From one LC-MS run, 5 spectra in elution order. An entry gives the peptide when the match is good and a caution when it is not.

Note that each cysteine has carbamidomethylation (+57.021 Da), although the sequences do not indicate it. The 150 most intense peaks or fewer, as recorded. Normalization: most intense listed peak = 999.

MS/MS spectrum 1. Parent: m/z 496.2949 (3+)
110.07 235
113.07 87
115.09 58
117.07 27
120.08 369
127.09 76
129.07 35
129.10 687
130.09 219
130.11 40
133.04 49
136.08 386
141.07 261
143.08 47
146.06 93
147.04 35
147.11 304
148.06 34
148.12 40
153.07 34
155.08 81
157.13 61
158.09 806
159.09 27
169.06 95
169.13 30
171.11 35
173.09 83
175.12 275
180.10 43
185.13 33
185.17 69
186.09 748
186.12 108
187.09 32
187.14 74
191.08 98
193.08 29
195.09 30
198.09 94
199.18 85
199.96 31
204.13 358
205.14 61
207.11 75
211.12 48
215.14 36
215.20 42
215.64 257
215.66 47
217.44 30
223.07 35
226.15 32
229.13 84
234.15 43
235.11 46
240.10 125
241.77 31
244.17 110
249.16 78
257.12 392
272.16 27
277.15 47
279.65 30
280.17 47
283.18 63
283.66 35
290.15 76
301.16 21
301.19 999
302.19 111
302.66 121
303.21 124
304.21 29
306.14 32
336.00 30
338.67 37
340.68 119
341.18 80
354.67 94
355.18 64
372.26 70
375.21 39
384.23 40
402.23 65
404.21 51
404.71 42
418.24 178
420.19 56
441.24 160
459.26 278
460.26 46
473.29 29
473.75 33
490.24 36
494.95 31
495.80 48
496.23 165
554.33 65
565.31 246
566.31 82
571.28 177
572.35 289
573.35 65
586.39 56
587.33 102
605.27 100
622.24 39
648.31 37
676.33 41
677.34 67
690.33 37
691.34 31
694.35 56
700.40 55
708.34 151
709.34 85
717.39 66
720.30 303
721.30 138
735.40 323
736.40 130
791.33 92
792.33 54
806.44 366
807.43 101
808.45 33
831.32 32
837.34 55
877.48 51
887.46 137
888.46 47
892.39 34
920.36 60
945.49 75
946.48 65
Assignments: none made
Match: unassigned
Observed mass: 1485.863 Da

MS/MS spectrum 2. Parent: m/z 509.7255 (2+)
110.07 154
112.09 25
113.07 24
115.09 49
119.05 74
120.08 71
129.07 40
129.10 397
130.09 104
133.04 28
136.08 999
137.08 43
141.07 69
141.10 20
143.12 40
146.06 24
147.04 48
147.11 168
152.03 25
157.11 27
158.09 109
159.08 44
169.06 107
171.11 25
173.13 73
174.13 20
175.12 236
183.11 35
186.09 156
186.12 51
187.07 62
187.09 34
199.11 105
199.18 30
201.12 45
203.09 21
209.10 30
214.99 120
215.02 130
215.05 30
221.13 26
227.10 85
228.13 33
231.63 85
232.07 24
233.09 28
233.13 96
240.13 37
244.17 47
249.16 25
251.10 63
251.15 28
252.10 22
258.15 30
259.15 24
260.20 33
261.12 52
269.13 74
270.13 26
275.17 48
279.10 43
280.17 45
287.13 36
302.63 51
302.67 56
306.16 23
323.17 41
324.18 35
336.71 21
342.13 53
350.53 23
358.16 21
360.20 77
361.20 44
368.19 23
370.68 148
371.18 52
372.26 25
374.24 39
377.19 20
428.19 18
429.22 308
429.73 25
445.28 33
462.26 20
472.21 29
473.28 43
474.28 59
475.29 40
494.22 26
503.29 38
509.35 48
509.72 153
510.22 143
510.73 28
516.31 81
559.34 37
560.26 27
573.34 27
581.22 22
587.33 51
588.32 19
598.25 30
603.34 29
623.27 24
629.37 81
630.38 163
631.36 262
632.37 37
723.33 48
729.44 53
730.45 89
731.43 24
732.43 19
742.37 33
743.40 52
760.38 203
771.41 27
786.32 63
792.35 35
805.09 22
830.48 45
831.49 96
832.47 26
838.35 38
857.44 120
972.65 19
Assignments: none made
Match: unidentified
Observed mass: 1017.436 Da

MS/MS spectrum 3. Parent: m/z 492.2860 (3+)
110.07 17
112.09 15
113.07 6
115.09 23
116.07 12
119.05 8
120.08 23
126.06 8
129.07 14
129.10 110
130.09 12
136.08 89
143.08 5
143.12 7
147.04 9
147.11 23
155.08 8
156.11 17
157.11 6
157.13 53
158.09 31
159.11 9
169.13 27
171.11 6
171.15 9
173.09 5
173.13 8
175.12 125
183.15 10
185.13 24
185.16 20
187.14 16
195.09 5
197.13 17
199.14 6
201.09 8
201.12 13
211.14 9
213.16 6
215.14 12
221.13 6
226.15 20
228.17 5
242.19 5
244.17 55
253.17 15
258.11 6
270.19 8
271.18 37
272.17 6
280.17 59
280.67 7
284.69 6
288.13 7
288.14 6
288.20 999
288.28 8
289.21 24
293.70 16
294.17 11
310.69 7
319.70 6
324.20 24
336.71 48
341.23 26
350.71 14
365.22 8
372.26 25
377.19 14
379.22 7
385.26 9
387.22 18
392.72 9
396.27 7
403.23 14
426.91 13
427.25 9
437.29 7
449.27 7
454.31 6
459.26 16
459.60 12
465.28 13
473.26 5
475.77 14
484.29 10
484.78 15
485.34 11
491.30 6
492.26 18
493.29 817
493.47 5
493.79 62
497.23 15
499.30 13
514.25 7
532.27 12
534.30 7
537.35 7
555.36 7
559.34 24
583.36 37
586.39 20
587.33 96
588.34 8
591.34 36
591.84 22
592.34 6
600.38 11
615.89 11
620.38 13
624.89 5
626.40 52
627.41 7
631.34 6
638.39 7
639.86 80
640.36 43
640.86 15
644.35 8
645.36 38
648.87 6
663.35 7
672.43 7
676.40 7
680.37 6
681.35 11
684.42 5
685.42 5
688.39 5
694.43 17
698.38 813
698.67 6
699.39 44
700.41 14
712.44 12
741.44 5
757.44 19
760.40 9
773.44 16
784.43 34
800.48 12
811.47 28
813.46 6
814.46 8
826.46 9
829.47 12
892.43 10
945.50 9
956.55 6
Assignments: 175.12 y1 +R, 288.20 y2 +L, 385.26 y3 +P, 499.30 y4 +N, 956.55 y8, 591.34 y10^2+ +PQ, 639.86 y11^2+ +P, 426.91 y11^3+, 688.39 y12^2+ +P, 459.26 y12^3+, 197.13 b2 +VP, 157.11 y1-H2O, 158.09 y1-NH3, 270.19 y2-H2O, 271.18 y2-NH3, 534.30 y9-NH3^2+, 169.13 a2, 112.09 imm. R-NH3, 289.21 y2 isotope, 427.25 y11^3+ isotope, 459.60 y12^3+ isotope, 591.84 y10^2+ isotope, 592.34 y10^2+ 2nd isotope, 640.36 y11^2+ isotope, 640.86 y11^2+ 2nd isotope
Match: VPPPQDTLKNPLR
Estimated confidence: possible, 45%
Observed mass: 1473.836 Da

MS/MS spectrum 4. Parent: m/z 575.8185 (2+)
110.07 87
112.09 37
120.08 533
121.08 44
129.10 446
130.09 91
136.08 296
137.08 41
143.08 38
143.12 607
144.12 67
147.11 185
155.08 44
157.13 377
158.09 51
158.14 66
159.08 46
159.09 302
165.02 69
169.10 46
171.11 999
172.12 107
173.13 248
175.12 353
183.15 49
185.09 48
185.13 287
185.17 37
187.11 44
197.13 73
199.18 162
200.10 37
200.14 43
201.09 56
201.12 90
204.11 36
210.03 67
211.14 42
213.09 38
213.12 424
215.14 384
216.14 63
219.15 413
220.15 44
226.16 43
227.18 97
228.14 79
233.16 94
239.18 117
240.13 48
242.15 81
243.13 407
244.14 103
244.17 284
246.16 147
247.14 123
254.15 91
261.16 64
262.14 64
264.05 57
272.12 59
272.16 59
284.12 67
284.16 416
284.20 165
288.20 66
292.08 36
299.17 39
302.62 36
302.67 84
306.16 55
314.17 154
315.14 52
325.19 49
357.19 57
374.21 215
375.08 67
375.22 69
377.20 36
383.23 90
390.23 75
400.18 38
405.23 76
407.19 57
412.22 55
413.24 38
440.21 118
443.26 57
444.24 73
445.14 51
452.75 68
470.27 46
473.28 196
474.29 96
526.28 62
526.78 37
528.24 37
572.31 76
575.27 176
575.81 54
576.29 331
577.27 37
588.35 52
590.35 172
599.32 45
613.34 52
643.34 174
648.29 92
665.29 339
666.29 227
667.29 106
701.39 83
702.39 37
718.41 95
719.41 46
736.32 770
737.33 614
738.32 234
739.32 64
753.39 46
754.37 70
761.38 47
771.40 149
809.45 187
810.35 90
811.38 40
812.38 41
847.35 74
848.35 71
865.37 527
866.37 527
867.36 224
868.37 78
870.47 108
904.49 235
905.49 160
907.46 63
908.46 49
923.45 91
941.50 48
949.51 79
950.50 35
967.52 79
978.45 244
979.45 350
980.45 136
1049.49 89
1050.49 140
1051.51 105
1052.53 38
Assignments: 147.11 y1 +K, 262.14 y2 +D, 390.23 y3 +K, 590.35 y5 +SI, 718.41 y6 +Q, 904.49 y7 +W, 452.75 y7^2+, 526.28 y8^2+ +F, 247.14 b2 +VF, 129.10 y1-H2O, 130.09 y1-NH3, 701.39 y6-NH3, 444.24 y7-NH3^2+, 219.15 a2, 405.23 a3, 575.81 prec^2+, 120.08 imm. F, 159.09 imm. W, 121.08 imm. F isotope, 220.15 a2 isotope, 526.78 y8^2+ isotope, 702.39 y6-NH3 isotope, 719.41 y6 isotope, 905.49 y7 isotope
Match: VFWQSIKDK
Estimated confidence: probable, 90%
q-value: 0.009
Observed mass: 1149.622 Da

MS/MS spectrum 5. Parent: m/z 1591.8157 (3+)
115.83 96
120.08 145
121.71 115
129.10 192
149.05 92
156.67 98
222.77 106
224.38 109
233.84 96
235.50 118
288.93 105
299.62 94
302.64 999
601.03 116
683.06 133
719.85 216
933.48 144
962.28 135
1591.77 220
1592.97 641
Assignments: none made
Match: not identified
Observed mass: 4772.425 Da

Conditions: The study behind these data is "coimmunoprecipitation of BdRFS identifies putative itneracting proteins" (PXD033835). The sample comes from Brachypodium distachyon. Sample conditions: material: leaf; health: healthy; extract: co-immunoprecipitation eluate, in-gel trypsin digest. Proteins were digested with trypsin. Instrument = Q Exactive HF; fragmentation = HCD.